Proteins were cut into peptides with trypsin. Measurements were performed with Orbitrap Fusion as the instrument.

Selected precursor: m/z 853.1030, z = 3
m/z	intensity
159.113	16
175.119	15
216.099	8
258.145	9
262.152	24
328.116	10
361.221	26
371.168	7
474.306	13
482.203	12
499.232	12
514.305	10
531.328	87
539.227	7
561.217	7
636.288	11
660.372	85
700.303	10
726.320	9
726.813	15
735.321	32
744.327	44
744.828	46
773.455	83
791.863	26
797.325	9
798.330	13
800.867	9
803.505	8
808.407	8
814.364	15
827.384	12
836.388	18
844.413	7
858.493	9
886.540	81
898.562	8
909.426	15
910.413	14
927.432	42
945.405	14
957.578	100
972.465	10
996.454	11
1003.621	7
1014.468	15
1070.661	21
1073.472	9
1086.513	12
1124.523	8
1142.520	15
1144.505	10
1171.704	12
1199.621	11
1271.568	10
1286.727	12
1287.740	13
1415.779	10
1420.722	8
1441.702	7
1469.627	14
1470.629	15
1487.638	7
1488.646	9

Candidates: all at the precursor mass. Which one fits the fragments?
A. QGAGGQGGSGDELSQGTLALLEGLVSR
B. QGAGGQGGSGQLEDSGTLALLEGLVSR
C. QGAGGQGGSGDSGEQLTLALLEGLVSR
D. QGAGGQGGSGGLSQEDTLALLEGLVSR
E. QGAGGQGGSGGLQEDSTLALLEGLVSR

Choice D (QGAGGQGGSGGLSQEDTLALLEGLVSR). b and y ions with a match: 15 for A, 15 for B, 15 for C, 21 for D and 16 for E.

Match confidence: 0.99
Fragment matches:
  175.119 y1
  262.152 y2
  361.221 y3
  474.306 y4
  531.328 y5
  660.372 y6
  773.455 y7
  886.540 y8
  957.578 y9
  1070.661 y10
  1171.704 y11
  1286.727 y12
  1415.779 y13
  371.168 b5
  499.232 b6
  700.303 b9
  927.432 b12
  1014.468 b13
  1142.520 b14
  1271.568 b15
  1487.638 b17
  514.305 y5-NH3
  482.203 b6-NH3
  539.227 b7-NH3
  797.325 b11-NH3
  909.426 b12-H2O
  910.413 b12-NH3
  996.454 b13-H2O
  1124.523 b14-H2O
  1469.627 b17-H2O
  1470.629 b17-NH3
  216.099 int SQ
  258.145 int GLS
  1287.740 y12 13C
  1488.646 b17 13C